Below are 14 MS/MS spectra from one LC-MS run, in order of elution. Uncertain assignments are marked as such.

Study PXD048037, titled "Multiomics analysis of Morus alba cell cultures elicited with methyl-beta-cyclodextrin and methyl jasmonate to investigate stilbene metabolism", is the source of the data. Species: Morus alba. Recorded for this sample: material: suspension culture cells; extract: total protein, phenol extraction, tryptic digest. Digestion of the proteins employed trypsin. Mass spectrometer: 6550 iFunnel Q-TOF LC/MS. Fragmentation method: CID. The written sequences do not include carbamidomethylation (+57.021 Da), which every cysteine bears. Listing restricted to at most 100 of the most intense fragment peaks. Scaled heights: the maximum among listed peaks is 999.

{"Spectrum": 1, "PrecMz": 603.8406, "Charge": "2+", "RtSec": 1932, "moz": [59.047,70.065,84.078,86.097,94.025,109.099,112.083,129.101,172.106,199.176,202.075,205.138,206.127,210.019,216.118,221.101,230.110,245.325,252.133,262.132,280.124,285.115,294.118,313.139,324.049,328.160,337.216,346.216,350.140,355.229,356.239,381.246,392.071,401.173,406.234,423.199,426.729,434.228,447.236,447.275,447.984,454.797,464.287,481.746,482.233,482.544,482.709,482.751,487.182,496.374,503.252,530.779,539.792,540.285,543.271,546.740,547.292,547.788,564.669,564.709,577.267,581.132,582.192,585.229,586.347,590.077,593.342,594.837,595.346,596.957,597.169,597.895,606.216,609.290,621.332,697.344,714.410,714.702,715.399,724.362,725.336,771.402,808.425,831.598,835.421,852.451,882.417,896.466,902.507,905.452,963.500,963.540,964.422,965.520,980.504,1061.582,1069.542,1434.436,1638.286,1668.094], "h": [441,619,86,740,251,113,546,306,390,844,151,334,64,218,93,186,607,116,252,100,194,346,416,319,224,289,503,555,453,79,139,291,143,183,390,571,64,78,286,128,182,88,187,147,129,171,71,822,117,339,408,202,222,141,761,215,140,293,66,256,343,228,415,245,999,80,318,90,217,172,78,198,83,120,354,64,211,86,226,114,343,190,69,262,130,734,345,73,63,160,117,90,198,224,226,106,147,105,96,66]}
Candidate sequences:
#1 LIQHEWRPK	secure, 99%
Modified residues: none
Matched intensity: 22%
Bonds covered: 7 of 8
Interpreted peaks: 70.065 [immonium P], 86.097 [immonium L/I], 129.101 [y1-H2O], 355.229 [b3], 426.729 [y6^2], 481.746 [y7-H2O^2], 530.779 [b8^2], 547.292 [y8^2], 586.347 [y4], 593.342 [a5], 594.837 [prec-H2O^2], 621.332 [b5], 715.399 [y5], 835.421 [y6-NH3], 852.451 [y6], 963.500 [b7], 980.504 [y7]

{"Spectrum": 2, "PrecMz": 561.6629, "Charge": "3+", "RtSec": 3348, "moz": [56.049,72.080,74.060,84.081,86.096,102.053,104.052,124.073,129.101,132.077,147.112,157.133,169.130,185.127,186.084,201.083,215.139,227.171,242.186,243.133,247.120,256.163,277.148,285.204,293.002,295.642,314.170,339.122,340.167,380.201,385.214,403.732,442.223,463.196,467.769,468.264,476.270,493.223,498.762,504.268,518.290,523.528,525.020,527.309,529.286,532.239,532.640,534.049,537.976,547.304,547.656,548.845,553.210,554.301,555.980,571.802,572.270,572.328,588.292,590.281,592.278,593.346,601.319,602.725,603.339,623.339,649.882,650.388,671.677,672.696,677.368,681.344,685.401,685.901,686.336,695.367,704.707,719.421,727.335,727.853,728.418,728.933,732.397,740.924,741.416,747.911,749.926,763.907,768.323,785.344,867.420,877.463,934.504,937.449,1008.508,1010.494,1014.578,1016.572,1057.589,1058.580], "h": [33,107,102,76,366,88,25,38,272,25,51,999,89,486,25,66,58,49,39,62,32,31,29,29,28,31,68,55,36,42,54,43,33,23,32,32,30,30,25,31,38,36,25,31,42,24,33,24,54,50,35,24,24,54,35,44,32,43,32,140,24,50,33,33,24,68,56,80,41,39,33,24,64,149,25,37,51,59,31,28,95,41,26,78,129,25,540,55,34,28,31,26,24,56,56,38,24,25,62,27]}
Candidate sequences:
#1 ALEALKPELK(carb)ASIEK	favoured, 75%
#2 ALEALK(carb)PELKASIEK	outside chance, 10%
Positional isomers that this scan does not fully resolve.
Interpreted peaks under the best match: 74.060 [y1^2], 84.081 [immonium K-NH3], 86.096 [immonium L/I], 129.101 [y1-H2O], 147.112 [y1], 157.133 [a2], 185.127 [b2], 215.139 [LE-CO internal], 242.186 [LK internal], 243.133 [LE internal], 314.170 [b3], 385.214 [b4], 476.270 [y4], 537.976 [y14^3], 547.304 [y5], 555.980 [prec-NH3^3], 593.346 [y10^2], 649.882 [y11^2], 650.388 [y11^2 13C], 685.401 [y12^2], 740.924 [y13-H2O^2], 741.416 [y13-NH3^2], 749.926 [y13^2], 1057.589 [y9]

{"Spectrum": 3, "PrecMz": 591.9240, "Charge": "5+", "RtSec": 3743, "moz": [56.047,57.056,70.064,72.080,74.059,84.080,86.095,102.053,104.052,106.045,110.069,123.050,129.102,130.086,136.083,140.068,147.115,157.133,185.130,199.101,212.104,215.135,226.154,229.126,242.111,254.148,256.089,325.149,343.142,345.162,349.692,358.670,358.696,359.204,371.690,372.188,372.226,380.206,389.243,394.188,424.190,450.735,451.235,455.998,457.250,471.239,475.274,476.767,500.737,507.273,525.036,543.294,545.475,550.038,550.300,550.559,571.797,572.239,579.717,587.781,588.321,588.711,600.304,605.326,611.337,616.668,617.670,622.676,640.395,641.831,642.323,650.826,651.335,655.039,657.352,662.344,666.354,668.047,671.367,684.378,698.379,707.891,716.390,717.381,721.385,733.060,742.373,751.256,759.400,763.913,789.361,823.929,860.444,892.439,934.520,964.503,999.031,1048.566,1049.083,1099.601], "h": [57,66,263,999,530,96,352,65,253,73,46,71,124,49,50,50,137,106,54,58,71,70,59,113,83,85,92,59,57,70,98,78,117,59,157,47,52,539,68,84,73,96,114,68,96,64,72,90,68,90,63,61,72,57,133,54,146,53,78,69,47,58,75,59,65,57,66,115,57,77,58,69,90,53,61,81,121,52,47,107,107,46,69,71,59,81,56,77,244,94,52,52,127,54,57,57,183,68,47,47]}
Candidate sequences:
#1 ALNDHHVLLEGTLLKPNMVTPGSEAK(carb)K	probable, 90%
Modified residues: carbamylation on K26
Matched intensity: 63%
Bonds covered: 17 of 26
Interpreted peaks: 70.064 [immonium P], 72.080 [immonium V], 74.059 [y1^2], 84.080 [immonium K-NH3], 86.095 [immonium L/I], 102.053 [immonium E], 104.052 [immonium M], 110.069 [immonium H], 129.102 [y1-H2O], 130.086 [y1-NH3], 147.115 [y1], 157.133 [a2], 185.130 [b2], 212.104 [PN internal], 226.154 [KP internal], 242.111 [PGS internal], 343.142 [PNM internal], 371.690 [y7-NH3^2], 372.188 [EAK(carb) internal], 372.226 [y3-NH3], 380.206 [y7^2], 389.243 [y3], 394.188 [b7^2], 450.735 [b8^2], 471.239 [KPNM internal], 507.273 [b9^2], 571.797 [b10^2], 588.321 [prec-H2O^5], 600.304 [b11^2], 605.326 [y5], 622.676 [b17^3], 641.831 [b12-H2O^2], 642.323 [b12-NH3^2], 650.826 [b12^2], 651.335 [y12^2], 662.344 [y6], 666.354 [b18^3], 698.379 [b13-H2O^2], 733.060 [b20^3], 742.373 [y7-NH3], 759.400 [y7], 763.913 [b14^2], 860.444 [y8], 999.031 [b18^2], 1048.566 [b19^2]

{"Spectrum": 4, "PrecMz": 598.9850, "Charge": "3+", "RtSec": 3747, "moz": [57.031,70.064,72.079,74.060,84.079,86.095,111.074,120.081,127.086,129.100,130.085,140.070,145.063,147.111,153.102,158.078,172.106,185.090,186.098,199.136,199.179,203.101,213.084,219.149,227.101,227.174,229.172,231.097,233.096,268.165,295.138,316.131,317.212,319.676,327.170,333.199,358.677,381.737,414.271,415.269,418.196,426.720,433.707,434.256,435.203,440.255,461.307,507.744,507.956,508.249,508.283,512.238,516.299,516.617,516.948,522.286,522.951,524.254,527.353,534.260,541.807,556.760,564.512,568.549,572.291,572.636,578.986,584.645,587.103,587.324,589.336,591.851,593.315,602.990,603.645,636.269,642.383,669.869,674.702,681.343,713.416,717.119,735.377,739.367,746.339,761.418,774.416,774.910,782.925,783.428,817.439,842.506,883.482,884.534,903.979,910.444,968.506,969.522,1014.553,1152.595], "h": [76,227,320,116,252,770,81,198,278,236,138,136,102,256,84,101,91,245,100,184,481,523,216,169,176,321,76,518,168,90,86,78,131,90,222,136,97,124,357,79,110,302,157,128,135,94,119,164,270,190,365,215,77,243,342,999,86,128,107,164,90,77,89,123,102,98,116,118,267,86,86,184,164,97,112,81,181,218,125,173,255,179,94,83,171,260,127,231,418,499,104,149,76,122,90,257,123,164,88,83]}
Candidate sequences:
#1 ETPEAHVFK(carb)ADLPGLK	probable, 90%
Modified residues: carbamylation on K9
Matched intensity: 40%
Bonds covered: 9 of 15
Interpreted peaks: 70.064 [immonium P], 72.079 [immonium V], 74.060 [y1^2], 84.079 [immonium K-NH3], 86.095 [immonium L/I], 120.081 [immonium F], 130.085 [y1-NH3], 147.111 [y1], 203.101 [a2], 213.084 [b2-H2O], 231.097 [b2], 268.165 [LPG internal], 414.271 [y4], 434.256 [y8-NH3^2], 516.299 [y9^2], 522.286 [y14^3], 527.353 [y5], 593.315 [prec-NH3^3], 642.383 [y6], 669.869 [y12^2], 713.416 [y7], 746.339 [b7-H2O], 774.416 [y14-NH3^2], 782.925 [y14^2], 783.428 [y14^2 13C], 884.534 [y8], 1014.553 [y9-NH3]

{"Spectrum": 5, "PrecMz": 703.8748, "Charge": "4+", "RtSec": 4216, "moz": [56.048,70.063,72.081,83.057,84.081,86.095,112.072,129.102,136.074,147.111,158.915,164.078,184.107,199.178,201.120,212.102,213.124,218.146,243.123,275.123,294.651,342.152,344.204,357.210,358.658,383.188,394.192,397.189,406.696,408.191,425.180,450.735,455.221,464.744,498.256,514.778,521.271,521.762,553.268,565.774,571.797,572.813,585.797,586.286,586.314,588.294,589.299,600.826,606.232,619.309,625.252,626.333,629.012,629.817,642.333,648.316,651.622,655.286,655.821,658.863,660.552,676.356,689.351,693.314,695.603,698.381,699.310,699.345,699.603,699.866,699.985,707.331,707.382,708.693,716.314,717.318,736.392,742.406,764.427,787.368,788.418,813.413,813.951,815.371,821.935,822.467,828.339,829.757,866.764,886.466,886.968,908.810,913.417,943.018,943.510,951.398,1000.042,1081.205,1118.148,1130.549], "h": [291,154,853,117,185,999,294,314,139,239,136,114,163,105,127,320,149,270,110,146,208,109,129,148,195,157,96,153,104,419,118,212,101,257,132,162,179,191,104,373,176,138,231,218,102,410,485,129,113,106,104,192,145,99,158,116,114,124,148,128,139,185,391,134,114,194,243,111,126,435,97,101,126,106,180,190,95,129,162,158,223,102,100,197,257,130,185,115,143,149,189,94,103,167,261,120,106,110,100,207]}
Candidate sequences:
#1 (fo)-ALNDHHVLLEGTLLKPNMVTPGSEAK	favoured, 80%
Interpreted peaks: 70.063 [immonium P], 72.081 [immonium V], 84.081 [immonium K-NH3], 86.095 [immonium L/I], 129.102 [y1-H2O], 147.111 [y1], 184.107 [PN-CO internal], 201.120 [y2-NH3], 212.102 [PN internal], 213.124 [b2], 218.146 [y2], 275.123 [HH internal], 294.651 [y6^2], 358.658 [b6^2], 408.191 [b7^2], 464.744 [b8^2], 521.271 [b9^2], 565.774 [y11^2], 585.797 [b10^2], 588.294 [y6], 629.012 [y18^3], 629.817 [y12^2], 655.821 [b12-H2O^2], 689.351 [y7], 699.603 [prec-NH3^4], 716.314 [b6], 742.406 [b20^3], 788.418 [y8], 815.371 [b7], 821.935 [y16^2], 886.466 [y17^2], 886.968 [y17^2 13C], 943.018 [y18^2], 1130.549 [y11]

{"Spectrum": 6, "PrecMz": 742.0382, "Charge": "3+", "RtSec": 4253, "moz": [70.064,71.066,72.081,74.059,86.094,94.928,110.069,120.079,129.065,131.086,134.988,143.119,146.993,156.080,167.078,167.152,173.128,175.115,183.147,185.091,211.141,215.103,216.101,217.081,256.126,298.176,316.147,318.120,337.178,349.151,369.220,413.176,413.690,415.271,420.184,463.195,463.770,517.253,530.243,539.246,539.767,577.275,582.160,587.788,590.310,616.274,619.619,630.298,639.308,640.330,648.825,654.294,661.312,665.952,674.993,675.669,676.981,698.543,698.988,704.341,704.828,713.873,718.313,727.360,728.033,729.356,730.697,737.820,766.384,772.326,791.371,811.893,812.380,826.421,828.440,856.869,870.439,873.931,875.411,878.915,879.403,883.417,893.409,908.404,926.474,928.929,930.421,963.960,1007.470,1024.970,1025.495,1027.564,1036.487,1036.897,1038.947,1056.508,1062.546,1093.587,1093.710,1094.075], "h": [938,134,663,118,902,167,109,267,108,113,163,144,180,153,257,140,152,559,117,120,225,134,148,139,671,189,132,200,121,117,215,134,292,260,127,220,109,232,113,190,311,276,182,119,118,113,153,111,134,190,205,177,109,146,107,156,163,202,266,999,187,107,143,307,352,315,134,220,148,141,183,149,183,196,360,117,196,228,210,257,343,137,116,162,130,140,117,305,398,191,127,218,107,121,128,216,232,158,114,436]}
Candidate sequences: unassigned

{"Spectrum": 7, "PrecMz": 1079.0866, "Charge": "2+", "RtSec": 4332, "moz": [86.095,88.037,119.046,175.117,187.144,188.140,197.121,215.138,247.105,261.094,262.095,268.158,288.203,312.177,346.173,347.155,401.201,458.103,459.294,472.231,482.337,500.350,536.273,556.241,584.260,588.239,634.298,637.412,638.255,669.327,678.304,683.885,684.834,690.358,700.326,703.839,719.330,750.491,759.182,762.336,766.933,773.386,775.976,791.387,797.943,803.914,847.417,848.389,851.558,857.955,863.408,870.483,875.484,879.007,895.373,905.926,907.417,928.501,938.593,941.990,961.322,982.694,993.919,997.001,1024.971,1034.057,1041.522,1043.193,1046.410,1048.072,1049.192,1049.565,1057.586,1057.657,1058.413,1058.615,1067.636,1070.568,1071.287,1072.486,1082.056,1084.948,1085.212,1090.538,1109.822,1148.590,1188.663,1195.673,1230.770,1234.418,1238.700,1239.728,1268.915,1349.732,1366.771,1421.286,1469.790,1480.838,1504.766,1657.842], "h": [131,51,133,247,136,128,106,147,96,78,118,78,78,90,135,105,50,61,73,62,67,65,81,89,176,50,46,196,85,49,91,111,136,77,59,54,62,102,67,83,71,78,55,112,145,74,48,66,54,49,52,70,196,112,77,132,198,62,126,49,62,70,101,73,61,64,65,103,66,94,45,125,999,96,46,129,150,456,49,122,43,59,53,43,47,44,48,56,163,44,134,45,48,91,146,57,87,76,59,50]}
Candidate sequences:
#1 TLADYNIQK(carb)ESTLHLVLR	probable, 90%
Modified residues: carbamylation on K9
Matched intensity: 29%
Bonds covered: 13 of 17
Interpreted peaks: 86.095 [immonium L/I], 88.037 [immonium D], 175.117 [y1], 187.144 [a2], 215.138 [b2], 288.203 [y2], 401.201 [b4], 500.350 [y4], 637.412 [y5], 678.304 [b6], 683.885 [y11^2], 750.491 [y6], 773.386 [b7-H2O], 791.387 [b7], 851.558 [y7], 870.483 [y14-NH3^2], 938.593 [y8], 1067.636 [y9], 1070.568 [prec-NH3^2], 1090.538 [b9], 1238.700 [y10], 1349.732 [y11-NH3], 1366.771 [y11], 1657.842 [b14]

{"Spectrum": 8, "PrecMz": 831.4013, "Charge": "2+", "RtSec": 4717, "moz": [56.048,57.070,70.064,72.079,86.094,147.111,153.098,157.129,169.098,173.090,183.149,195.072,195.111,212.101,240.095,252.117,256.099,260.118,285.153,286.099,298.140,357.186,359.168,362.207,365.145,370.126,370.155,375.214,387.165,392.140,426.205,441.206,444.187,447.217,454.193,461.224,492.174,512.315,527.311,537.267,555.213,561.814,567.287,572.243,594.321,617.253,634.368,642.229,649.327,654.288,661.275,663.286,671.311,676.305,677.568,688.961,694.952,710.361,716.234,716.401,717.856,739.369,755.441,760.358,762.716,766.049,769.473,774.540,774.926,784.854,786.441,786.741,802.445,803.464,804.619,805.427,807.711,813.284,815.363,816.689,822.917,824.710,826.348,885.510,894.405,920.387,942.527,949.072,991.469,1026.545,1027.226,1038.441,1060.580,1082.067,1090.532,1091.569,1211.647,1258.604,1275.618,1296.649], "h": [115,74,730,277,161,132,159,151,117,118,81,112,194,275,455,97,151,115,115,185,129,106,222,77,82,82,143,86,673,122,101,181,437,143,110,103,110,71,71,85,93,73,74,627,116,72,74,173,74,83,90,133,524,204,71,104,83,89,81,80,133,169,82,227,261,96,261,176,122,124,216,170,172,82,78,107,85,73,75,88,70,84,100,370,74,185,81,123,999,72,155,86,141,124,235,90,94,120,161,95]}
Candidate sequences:
#1 (fo)-NPFGQVPAFEDGDLK	probable, 90%
Modified residues: formylation on the N-terminus
Matched intensity: 45%
Bonds covered: 10 of 14
Interpreted peaks: 70.064 [immonium P], 72.079 [immonium V], 86.094 [immonium L/I], 147.111 [y1], 212.101 [a2], 240.095 [b2], 285.153 [GQV internal], 359.168 [a3], 375.214 [y3], 387.165 [b3], 392.140 [FED internal], 444.187 [b4], 537.267 [y10-NH3^2], 555.213 [b5-NH3], 572.243 [b5], 617.253 [PAFEDG internal], 654.288 [b6-NH3], 671.311 [b6], 676.305 [y6], 760.358 [y14^2], 894.405 [y8], 991.469 [y9], 1090.532 [y10], 1258.604 [y12-NH3], 1275.618 [y12]

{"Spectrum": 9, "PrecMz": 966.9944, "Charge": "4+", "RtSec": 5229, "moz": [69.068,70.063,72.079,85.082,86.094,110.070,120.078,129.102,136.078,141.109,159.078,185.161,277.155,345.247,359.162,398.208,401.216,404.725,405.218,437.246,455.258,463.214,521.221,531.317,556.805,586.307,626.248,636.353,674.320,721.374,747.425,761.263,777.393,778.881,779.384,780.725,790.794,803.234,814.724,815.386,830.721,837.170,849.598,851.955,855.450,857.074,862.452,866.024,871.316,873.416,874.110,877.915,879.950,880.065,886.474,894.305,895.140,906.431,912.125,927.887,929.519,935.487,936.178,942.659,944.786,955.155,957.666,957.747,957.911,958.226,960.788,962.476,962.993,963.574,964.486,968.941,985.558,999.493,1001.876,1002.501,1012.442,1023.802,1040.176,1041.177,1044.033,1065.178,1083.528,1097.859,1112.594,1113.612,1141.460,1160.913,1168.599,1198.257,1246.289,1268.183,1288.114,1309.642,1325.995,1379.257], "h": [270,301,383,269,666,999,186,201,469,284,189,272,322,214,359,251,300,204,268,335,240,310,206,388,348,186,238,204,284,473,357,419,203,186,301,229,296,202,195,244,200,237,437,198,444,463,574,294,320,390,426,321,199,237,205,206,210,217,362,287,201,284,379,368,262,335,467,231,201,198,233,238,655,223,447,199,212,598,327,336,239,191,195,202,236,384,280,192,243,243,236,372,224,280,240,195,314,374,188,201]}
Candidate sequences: unknown

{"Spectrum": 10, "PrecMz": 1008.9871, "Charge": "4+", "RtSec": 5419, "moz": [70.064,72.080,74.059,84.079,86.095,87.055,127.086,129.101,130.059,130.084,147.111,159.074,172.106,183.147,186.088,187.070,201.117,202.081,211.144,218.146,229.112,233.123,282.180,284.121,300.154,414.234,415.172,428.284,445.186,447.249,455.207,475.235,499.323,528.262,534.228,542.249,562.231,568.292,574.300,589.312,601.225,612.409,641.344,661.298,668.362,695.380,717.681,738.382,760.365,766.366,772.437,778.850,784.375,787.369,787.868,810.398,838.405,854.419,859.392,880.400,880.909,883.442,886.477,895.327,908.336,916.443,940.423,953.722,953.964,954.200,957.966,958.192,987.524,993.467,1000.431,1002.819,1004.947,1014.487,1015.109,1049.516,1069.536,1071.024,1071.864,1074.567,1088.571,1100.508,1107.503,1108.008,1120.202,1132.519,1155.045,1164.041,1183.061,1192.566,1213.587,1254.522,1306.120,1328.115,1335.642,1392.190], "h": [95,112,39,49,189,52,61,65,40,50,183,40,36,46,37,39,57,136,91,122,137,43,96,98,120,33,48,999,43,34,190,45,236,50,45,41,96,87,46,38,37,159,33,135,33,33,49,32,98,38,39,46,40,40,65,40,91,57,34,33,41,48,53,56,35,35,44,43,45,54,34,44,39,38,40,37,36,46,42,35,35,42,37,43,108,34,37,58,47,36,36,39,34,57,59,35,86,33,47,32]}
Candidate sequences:
#1 DAPMFVVGVNEHEYK(carb)PELDIVSNASCTTNCLAPLAK	favoured, 75%
Interpreted peaks: 70.064 [immonium P], 72.080 [immonium V], 74.059 [y1^2], 84.079 [immonium K-NH3], 86.095 [immonium L/I], 87.055 [immonium N], 129.101 [y1-H2O], 130.084 [y1-NH3], 147.111 [y1], 159.074 [a2], 183.147 [PL-CO internal], 186.088 [NA internal], 187.070 [b2], 202.081 [SN internal], 211.144 [PL internal], 218.146 [y2], 282.180 [LAP internal], 284.121 [b3], 414.234 [IVSN internal], 415.172 [b4], 428.284 [y4], 475.235 [PMFV internal], 499.323 [y5], 562.231 [b5], 568.292 [PELDI internal], 574.300 [PMFVV internal], 612.409 [y6], 661.298 [b6], 760.365 [b7], 772.437 [y7], 838.405 [b22^3], 880.400 [b15^2], 880.909 [b15^2 13C], 886.477 [y8], 916.443 [b9], 987.524 [y9], 993.467 [b17^2], 1088.571 [y10], 1107.503 [b19^2], 1108.008 [b19^2 13C], 1155.045 [b20-H2O^2], 1164.041 [b20^2], 1213.587 [b21^2], 1335.642 [y12]

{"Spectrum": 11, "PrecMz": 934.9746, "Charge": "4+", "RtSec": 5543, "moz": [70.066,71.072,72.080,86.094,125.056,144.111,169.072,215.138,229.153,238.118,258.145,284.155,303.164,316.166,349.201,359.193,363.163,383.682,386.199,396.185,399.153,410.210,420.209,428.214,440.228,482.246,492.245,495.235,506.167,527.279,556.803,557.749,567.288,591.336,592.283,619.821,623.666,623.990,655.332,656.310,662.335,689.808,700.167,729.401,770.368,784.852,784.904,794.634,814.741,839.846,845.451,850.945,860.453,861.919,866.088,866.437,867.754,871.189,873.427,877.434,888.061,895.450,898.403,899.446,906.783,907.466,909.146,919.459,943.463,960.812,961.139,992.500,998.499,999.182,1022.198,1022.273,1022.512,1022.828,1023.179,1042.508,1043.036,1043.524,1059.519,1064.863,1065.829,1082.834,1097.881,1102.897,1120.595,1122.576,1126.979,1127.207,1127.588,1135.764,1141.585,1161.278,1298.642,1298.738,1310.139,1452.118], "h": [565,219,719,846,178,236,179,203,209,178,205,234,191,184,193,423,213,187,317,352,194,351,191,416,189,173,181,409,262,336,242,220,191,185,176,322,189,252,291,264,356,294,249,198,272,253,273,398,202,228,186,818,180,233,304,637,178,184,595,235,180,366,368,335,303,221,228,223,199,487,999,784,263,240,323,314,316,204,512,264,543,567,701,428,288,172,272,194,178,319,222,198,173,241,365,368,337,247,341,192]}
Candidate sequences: not identified

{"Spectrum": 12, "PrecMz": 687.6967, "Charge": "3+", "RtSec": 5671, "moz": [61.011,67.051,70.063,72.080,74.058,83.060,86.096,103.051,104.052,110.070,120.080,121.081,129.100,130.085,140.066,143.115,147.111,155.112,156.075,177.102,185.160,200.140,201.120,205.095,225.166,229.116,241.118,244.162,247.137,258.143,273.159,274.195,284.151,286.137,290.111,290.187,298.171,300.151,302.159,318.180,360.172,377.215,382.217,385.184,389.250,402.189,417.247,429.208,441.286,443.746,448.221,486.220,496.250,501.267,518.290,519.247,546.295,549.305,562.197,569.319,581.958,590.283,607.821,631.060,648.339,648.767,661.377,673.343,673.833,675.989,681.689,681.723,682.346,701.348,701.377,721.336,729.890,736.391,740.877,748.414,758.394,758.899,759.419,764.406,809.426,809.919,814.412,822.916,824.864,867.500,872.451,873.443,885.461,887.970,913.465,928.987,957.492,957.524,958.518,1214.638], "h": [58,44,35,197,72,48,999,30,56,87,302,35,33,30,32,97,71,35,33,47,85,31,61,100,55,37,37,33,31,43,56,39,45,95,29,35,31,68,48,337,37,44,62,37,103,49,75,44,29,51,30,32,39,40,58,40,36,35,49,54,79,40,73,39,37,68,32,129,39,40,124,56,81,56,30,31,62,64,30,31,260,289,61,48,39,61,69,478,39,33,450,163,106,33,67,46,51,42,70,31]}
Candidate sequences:
#1 FGIVEGLMTT(fo)VHSITATQK	outside chance, 30%
#2 FGIVEGLMT(fo)TVHSITATQK	outside chance, 30%
#3 FGIVEGLMTTVHS(fo)ITATQK	outside chance, 20%
Positional isomers that this scan does not fully resolve.
Interpreted peaks under the best match: 72.080 [immonium V], 86.096 [immonium L/I], 104.052 [immonium M], 110.070 [immonium H], 120.080 [immonium F], 129.100 [y1-H2O], 130.085 [y1-NH3], 147.111 [y1], 177.102 [a2], 205.095 [b2], 229.116 [VE internal], 258.143 [y2-NH3], 286.137 [VEG internal], 290.187 [a3], 318.180 [b3], 389.250 [a4], 417.247 [b4], 546.295 [b5], 607.821 [y11^2], 648.339 [b12-H2O^2], 661.377 [y6], 673.343 [y12^2], 681.689 [prec-H2O^3], 729.890 [y13^2], 748.414 [y7], 758.394 [y14^2], 758.899 [y14^2 13C], 814.412 [y15-NH3^2], 822.916 [y15^2], 872.451 [y16^2], 928.987 [y17^2], 957.492 [y18^2], 1214.638 [y11]

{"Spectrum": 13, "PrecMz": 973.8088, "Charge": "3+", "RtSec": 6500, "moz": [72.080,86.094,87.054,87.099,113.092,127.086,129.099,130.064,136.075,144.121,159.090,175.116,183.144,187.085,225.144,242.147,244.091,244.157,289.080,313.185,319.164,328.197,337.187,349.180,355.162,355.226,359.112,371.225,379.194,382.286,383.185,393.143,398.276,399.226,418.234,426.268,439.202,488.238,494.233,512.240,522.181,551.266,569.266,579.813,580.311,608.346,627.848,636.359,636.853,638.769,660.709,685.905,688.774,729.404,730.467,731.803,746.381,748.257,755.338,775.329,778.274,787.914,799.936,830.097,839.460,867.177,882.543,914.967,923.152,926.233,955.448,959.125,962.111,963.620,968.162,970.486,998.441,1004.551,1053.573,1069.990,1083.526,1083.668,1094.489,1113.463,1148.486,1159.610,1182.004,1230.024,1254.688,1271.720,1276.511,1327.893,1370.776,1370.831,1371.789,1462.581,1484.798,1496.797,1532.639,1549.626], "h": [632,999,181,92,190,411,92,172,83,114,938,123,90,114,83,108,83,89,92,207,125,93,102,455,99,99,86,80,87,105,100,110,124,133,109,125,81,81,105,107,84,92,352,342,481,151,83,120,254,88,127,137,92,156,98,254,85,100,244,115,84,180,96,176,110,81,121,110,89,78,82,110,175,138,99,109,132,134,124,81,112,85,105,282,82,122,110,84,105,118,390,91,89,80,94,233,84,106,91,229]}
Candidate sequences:
#1 AGIALNSNFVK(carb)LVSWYDNEWGYSSR	probable, 85%
Modified residues: carbamylation on K11
Matched intensity: 55%
Bonds covered: 15 of 24
Interpreted peaks: 72.080 [immonium V], 86.094 [immonium L/I], 87.054 [immonium N], 87.099 [immonium L/I 13C], 136.075 [immonium Y], 159.090 [immonium W], 175.116 [y1], 242.147 [b3], 244.091 [NE internal], 313.185 [b4], 349.180 [y3], 398.276 [a5], 426.268 [b5], 494.233 [y4-H2O], 512.240 [y4], 522.181 [YDNE internal], 551.266 [y5-H2O], 569.266 [y5], 579.813 [b11^2], 580.311 [b11^2 13C], 627.848 [b12-NH3^2], 636.359 [b12^2], 638.769 [y10^2], 685.905 [b13^2], 729.404 [b14^2], 731.803 [y11^2], 755.338 [y6], 775.329 [y12^2], 970.486 [b10-NH3], 998.441 [y8], 1113.463 [y9], 1254.688 [b12-NH3], 1271.720 [b12], 1276.511 [y10], 1370.776 [b13], 1371.789 [b13 13C], 1462.581 [y11], 1549.626 [y12]

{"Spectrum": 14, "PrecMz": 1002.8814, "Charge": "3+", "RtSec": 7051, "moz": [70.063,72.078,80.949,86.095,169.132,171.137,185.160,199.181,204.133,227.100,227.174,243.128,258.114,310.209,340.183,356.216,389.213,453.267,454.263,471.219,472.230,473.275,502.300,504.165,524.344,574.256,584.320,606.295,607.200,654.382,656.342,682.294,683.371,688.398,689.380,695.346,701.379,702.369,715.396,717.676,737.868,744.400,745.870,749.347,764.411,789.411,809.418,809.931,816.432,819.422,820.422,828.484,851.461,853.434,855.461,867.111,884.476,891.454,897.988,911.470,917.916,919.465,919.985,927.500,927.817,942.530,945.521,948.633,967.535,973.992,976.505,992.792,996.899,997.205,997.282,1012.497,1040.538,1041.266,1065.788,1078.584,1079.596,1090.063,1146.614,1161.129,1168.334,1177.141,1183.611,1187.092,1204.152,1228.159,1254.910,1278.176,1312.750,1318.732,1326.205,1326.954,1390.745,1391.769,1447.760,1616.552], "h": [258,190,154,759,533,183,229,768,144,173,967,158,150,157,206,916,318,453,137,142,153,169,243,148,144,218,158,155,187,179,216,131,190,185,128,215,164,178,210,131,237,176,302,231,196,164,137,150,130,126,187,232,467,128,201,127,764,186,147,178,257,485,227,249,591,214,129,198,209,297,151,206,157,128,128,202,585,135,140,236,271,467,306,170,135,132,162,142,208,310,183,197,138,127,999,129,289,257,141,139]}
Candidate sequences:
#1 LLEPVYLVEIQAPEQALGGIYSVLNQK + a sodium ion in place of a proton (+21.982 Da) (site open)	probable, 90%
Interpreted peaks: 70.063 [immonium P], 72.078 [immonium V], 86.095 [immonium L/I], 199.181 [a2], 227.100 [EP internal], 227.174 [b2], 340.183 [LEP internal], 356.216 [b3], 389.213 [y3], 453.267 [b4], 473.275 [PVYL internal], 502.300 [y4], 688.398 [y6], 715.396 [b6], 828.484 [b7], 851.461 [y7], 855.461 [y16^2], 884.476 [y24^3], 919.465 [y17^2], 997.205 [prec-NH3^3], 1040.538 [y19^2], 1078.584 [y10], 1079.596 [y10 13C], 1090.063 [y20^2], 1146.614 [y21^2], 1228.159 [y22^2], 1326.205 [y24^2], 1390.745 [y13]